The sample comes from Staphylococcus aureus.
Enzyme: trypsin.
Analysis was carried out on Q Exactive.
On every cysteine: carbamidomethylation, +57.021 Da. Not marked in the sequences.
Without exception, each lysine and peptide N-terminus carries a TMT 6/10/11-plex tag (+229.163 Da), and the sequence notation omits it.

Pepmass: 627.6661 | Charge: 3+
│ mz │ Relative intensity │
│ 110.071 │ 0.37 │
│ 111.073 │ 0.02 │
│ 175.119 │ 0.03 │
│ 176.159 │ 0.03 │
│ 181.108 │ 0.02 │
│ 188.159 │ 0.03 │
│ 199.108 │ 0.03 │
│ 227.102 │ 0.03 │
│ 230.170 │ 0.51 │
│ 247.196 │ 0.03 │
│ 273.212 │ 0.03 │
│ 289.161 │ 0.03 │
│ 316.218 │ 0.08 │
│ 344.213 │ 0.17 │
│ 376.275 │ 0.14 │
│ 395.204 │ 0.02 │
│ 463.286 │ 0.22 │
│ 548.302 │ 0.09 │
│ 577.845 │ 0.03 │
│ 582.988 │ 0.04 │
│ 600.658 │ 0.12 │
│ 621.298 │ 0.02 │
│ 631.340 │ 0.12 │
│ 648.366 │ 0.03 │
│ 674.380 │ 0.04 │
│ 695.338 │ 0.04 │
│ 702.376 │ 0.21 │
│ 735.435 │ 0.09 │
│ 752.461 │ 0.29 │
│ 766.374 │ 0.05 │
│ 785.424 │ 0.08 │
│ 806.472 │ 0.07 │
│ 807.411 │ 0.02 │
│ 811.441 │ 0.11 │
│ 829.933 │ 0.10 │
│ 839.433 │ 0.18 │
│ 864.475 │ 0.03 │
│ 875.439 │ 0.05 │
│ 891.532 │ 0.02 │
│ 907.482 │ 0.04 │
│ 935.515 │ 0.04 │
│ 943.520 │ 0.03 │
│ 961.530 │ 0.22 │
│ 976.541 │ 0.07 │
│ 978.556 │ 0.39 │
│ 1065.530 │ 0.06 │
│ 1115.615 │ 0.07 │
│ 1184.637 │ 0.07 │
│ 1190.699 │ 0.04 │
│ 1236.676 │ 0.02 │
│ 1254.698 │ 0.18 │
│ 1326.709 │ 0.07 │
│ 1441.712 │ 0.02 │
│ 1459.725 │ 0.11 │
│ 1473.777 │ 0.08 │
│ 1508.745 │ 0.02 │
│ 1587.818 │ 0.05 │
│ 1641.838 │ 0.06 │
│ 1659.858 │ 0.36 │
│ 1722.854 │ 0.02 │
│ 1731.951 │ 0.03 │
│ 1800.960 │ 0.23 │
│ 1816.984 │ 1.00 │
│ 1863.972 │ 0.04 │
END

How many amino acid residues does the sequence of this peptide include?
It has 12 residues.

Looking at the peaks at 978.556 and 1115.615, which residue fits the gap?
Spacing 137.059 -> histidine (H), residue mass 137.059.

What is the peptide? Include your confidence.
NFGM[Oxidation]AHPEGYRK (fairly confident, 90%); else NFGMSHPEGYRK (doubtful, 10%)
The fragments do not clearly separate these candidates.

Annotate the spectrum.
376.28 [y1], 752.46 [y4], 978.56 [y6], 1115.62 [y7], 344.21 [b1], 548.30 [b3], 695.34 [b4], 766.37 [b5], 735.44 [y4-NH3], 864.48 [y5-NH3], 961.53 [y6-NH3], 1326.71 [y10-CH4SO], 1473.78 [y11-CH4SO], 631.34 [b4-CH4SO], 702.38 [b5-CH4SO], 839.43 [b6-CH4SO], 1065.53 [b8-CH4SO], 1441.71 [b11-CH4SO], 316.22 [a1], 463.29 [a2], 110.07 [Imm-H], 230.17 [cleaved tag]